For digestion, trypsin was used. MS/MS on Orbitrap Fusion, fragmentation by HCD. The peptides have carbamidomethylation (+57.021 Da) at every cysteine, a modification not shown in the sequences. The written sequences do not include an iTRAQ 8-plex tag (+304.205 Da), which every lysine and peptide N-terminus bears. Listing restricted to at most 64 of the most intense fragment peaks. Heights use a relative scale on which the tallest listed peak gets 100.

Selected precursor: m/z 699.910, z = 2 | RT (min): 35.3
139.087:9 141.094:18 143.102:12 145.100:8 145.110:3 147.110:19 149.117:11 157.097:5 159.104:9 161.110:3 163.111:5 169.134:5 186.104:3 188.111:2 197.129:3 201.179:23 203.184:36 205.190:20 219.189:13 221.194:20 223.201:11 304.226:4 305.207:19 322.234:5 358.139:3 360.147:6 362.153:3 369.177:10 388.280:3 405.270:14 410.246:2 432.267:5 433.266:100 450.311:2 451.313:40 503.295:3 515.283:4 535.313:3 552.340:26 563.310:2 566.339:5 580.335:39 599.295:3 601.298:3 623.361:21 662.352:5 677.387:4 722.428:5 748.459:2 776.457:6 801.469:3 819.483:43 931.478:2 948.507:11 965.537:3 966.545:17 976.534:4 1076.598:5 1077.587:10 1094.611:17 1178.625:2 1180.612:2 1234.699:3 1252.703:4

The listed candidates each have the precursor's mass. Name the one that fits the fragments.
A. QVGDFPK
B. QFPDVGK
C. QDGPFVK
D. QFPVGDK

D, that is, QFPVGDK. Matches among the b and y ions: 4 for A, 9 for B, 4 for C and 12 for D.

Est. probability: 0.99
Peak identities: 451.313 = y1 | 566.339 = y2 | 623.361 = y3 | 722.428 = y4 | 819.483 = y5 | 410.246 = y5^2 | 966.545 = y6 | 433.266 = b1 | 580.335 = b2 | 677.387 = b3 | 776.457 = b4 | 948.507 = b6 | 801.469 = y5-H2O | 563.310 = b2-NH3 | 931.478 = b6-NH3 | 405.270 = a1 | 552.340 = a2 | 748.459 = a4 | 157.097 = internal VG | 169.134 = internal PV-CO | 197.129 = internal PV | 369.177 = internal PVGD